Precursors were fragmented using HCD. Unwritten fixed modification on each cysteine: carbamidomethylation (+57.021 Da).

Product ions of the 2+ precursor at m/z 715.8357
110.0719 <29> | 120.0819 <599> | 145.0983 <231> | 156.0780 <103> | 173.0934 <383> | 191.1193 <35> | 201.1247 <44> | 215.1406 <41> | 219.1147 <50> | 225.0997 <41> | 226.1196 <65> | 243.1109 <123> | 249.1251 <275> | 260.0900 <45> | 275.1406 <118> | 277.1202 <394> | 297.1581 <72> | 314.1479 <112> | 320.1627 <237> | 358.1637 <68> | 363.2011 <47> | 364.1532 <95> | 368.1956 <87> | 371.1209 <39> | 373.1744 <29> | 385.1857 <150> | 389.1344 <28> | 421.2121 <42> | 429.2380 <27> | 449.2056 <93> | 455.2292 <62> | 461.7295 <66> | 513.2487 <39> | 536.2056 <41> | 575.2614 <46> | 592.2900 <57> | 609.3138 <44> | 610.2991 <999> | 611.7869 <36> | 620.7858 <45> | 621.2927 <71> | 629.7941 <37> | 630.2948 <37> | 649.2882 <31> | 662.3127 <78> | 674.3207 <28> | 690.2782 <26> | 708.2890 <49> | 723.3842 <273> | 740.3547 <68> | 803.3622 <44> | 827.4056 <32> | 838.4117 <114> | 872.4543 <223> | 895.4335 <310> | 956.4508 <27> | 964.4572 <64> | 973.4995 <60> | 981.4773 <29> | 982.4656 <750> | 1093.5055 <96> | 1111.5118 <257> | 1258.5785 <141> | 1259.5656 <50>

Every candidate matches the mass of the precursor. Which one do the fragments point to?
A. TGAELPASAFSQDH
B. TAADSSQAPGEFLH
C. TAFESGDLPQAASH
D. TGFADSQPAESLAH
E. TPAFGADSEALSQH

C

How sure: 99%
Annotation: y6 at 610.2991, y10 at 982.4656, imm. F at 120.0819, int FE at 277.1202, b2 at 173.0934, y9 at 895.4335, int FE-CO at 249.1251, y7 at 723.3842, y11 at 1111.5118, b3 at 320.1627, a2 at 145.0983, y4 at 385.1857, y12 at 1258.5785, y2 at 243.1109, y8 at 838.4117, y3 at 314.1479, y1 at 156.0780, y11-H2O at 1093.5055, int FES at 364.1532, b4 at 449.2056, int PQAA at 368.1956, int PQA at 297.1581, int PQ at 226.1196, y10-H2O at 964.4572, int PQAAS at 455.2292, y6-H2O at 592.2900, int AF at 219.1147, b7 at 708.2890, int SGD at 260.0900, y12-H2O++ at 620.7858, b8-H2O at 803.3622, a4 at 421.2121, y2-H2O at 225.0997, y5 at 513.2487, y12++ 13C at 630.2948, y12++ at 629.7941, int AF-CO at 191.1193, imm. H at 110.0719, int SGDL at 373.1744, int ESGD at 389.1344, b7-H2O at 690.2782